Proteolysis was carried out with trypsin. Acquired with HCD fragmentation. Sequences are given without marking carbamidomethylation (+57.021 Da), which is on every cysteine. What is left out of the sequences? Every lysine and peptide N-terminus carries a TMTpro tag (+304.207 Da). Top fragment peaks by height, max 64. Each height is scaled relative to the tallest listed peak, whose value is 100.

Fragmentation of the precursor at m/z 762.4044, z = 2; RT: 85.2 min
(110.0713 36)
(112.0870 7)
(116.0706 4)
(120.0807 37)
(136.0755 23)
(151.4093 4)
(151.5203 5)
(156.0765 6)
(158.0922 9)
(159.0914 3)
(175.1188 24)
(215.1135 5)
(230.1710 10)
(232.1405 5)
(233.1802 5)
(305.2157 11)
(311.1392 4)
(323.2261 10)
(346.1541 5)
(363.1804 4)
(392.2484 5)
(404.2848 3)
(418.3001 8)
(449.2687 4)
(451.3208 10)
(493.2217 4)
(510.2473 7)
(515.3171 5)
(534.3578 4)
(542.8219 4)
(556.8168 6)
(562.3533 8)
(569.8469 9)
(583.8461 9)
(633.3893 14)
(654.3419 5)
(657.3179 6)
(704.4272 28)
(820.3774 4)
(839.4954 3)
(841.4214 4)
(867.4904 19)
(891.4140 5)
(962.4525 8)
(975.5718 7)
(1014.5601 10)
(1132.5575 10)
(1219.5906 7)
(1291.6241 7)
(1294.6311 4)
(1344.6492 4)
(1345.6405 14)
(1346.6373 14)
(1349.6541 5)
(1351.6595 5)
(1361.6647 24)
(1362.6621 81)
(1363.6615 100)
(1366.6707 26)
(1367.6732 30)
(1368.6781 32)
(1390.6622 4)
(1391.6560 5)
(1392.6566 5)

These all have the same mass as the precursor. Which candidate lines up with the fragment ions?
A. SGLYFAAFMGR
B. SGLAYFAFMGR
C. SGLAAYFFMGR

Best fit: C
Matched ions (b and y): 10 for A, 12 for B and 16 for C.

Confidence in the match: very strong, 99%
Peak identities: 112.0870 imm(R-17) | 120.0807 imm(F) | 136.0755 imm(Y) | 158.0922 y1-17 | 175.1188 y1 | 215.1135 y2-17 | 232.1405 y2 | 305.2157 cleaved tag | 346.1541 y3-17 | 363.1804 y3 | 392.2484 b1 | 449.2687 b2 | 493.2217 y4-17 | 510.2473 y4 | 534.3578 a3 | 562.3533 b3 | 633.3893 b4 | 657.3179 y5 | 704.4272 b5 | 820.3774 y6 | 839.4954 a6 | 867.4904 b6 | 891.4140 y7 | 962.4525 y8 | 1014.5601 b7 | 1132.5575 y10